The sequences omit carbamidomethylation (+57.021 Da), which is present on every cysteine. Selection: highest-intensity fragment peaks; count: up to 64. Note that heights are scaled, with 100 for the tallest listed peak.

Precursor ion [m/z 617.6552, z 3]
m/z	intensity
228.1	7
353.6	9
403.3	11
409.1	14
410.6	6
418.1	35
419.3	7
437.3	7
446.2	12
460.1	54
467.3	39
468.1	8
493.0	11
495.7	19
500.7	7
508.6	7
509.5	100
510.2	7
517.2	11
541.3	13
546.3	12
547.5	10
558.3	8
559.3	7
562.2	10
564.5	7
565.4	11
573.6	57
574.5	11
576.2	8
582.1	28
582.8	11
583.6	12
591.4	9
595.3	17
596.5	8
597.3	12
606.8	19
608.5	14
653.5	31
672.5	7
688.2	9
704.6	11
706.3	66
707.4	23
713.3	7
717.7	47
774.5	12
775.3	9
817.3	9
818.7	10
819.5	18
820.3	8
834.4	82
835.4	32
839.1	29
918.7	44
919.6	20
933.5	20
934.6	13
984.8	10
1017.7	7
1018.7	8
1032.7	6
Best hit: ITHIPTGVVVQCQNER
Reliability: 99%
Alternative assignments: none found
PTMs: only the fixed ones | Chemical formula: C78H131N25O25S | Calculated mass: 1849.9469 Da | Explained intensity: 67% | Bond coverage: 9 of 15 | Protein: Peptide chain release factor 2 (prfB, A0ABT5UNG9) | Residues: 260-275 | Organism: Eubacterium limosum | Precursor neutral mass: 1849.944 Da | Order taken from the database: I1-P5, T6-V8
Peak annotations:
410.6	b8^2
418.1	y3
419.3	y3 13C
437.3	a4
460.1	b9^2
467.3	y7^2
509.5	b10^2
517.2	y8^2
546.3	y4
562.2	b5
564.5	b11-H2O^2
573.6	b11^2
653.5	b12^2
688.2	y5-H2O
706.3	y5
707.4	y5 13C
717.7	b13^2
774.5	b14^2
817.3	y6-NH3
834.4	y6
835.4	y6 13C
839.1	b15^2
918.7	b9
919.6	b9 13C
933.5	y7
934.6	y7 13C
1017.7	b10
1032.7	y8

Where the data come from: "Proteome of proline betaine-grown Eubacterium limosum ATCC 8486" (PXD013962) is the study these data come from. Taxon: Eubacterium limosum. The study asks which enzymes let the human gut acetogen Eubacterium limosum demethylate proline betaine to N-methyl proline. Cells grown on defined medium with proline betaine were profiled by proteomics, and the proteomes were compared with lactate-grown cells to find the proline betaine:tetrahydrofolate methyltransferase system. Sample conditions: strain: ATCC 8486; material: cells; medium: defined medium with 50 mM proline betaine; treatment: growth substrate proline betaine. Protease for the digest: trypsin. What were the spectra measured on? Orbitrap Fusion. Low-resolution MS/MS; allow 0.5 m/z on fragment masses.